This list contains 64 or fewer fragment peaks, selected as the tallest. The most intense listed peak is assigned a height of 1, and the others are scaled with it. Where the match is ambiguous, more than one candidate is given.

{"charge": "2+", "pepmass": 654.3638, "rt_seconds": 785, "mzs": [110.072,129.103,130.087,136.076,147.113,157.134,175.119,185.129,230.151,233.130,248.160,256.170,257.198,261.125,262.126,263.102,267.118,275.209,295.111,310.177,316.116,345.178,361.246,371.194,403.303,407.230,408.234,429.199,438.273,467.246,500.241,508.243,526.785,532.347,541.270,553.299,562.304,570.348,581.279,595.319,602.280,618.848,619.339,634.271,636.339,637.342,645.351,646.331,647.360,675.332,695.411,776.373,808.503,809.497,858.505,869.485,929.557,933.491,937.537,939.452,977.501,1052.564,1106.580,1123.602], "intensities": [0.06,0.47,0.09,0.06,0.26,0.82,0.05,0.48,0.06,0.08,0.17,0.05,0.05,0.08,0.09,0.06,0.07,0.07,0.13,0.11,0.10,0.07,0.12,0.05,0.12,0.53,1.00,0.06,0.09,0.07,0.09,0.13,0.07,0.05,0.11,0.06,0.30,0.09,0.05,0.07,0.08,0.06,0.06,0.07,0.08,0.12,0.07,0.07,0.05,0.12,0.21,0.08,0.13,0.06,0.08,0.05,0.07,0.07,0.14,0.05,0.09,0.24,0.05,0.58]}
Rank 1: AIADEIYEKKK
Match probability: 0.99
Molecular formula: C59H98N14O19; Calculated monoisotopic mass: 1306.7133 Da; Explained intensity: 48%; Bonds covered: 10 of 10; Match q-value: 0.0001; Neutral mass: 1306.713 Da
Matched peaks:
129.103	y1-H2O
130.087	y1-NH3
136.076	Y immonium
147.113	y1
157.134	a2
185.129	b2
257.198	y2-H2O
275.209	y2
316.116	internal-ADE
371.194	b4
403.303	y3
429.199	internal-IADE
500.241	b5
526.785	y8++
532.347	y4
553.299	y9-H2O++
562.304	y9++
618.848	y10++
695.411	y5
937.537	y7
1052.564	y8
1106.580	y9-NH3
1123.602	y9

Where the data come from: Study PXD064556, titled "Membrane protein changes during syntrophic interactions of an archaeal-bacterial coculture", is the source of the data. Organisms in this study: Nitratidesulfovibrio vulgaris str. Hildenborough and Methanococcus maripaludis S2. Conditions of this sample: treatment: monoculture; material: whole cells; medium: CCMA medium, anaerobic, 37 °C; time: stationary phase. Digestion was done with trypsin. Fragmentation was carried out by HCD, with Orbitrap Exploris 480 as the instrument.